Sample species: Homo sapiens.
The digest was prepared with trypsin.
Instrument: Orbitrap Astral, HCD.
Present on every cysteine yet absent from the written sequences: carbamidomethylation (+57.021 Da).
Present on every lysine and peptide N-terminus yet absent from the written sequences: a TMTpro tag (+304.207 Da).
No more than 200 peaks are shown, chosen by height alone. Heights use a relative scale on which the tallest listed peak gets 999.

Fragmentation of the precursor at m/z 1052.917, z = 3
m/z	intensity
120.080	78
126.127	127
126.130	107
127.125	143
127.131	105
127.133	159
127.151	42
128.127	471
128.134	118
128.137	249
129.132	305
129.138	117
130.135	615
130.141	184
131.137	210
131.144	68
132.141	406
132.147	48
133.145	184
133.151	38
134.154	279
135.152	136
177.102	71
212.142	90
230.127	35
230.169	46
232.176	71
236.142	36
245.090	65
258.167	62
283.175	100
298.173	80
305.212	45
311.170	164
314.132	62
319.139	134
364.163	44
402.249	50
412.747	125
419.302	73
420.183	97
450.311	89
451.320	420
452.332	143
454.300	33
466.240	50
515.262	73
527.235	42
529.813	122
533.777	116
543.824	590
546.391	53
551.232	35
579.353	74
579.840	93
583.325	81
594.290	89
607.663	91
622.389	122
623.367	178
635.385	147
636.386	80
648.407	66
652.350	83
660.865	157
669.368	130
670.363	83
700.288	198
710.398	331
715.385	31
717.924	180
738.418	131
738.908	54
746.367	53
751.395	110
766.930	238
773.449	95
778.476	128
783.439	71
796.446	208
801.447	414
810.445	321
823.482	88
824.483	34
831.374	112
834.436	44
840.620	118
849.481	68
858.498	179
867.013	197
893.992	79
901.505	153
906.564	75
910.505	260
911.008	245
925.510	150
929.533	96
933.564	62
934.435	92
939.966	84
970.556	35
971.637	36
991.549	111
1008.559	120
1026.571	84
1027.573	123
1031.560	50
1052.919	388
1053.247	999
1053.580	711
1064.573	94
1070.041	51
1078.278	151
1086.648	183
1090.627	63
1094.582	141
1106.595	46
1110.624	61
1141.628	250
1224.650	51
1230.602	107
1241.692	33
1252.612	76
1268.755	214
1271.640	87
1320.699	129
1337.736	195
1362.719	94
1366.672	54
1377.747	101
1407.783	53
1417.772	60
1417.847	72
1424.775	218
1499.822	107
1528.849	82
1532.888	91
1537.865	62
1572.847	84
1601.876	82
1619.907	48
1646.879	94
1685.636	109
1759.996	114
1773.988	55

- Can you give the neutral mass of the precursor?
  (m/z − 1.00728) × 3 = 3155.729 Da.

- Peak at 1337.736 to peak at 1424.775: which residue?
  Subtraction gives 87.039, which matches the residue mass of serine (S) (87.032).

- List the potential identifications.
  {"AKYDAIFDSLSPVNGFLSGDK": "very strong, 99%"}

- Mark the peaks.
  120.080 = Imm-F, 126.127 = reporter ion, 126.130 = reporter ion, 127.125 = reporter ion, 127.131 = reporter ion, 127.133 = reporter ion, 128.127 = reporter ion, 128.134 = reporter ion, 128.137 = reporter ion, 129.132 = reporter ion, 129.138 = reporter ion, 130.135 = reporter ion, 130.141 = reporter ion, 131.137 = reporter ion, 131.144 = reporter ion, 132.141 = reporter ion, 132.147 = reporter ion, 133.145 = reporter ion, 133.151 = reporter ion, 134.154 = reporter ion, 135.152 = reporter ion, 298.173 = int(LSP), 305.212 = whole tag, 311.170 = int(PVN), 319.139 = int(NGF), 451.320 = y1, 515.262 = int(PVNGF), 543.824 = b4++, 579.353 = b5++, 623.367 = y3, 660.865 = y10-NH3++, 669.368 = y10++, 710.398 = y4, 766.930 = b8++, 801.447 = b9-H2O++, 810.445 = b9++, 823.482 = y5, 824.483 = y5 iso1, 901.505 = b11-H2O++, 910.505 = b11++, 911.008 = b11++ iso1, 970.556 = y6, 991.549 = y16-H2O++, 1008.559 = b13++, 1027.573 = y7, 1052.919 = p+++, 1053.247 = p+++ iso1, 1053.580 = p+++ iso2, 1086.648 = b4, 1141.628 = y8, 1320.699 = y10-NH3, 1337.736 = y10, 1417.847 = b7, 1424.775 = y11, 1532.888 = b8, 1537.865 = y12, 1601.876 = b9-H2O, 1619.907 = b9

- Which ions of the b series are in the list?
  b4, b5, b7, b8, b9, b11 and b13.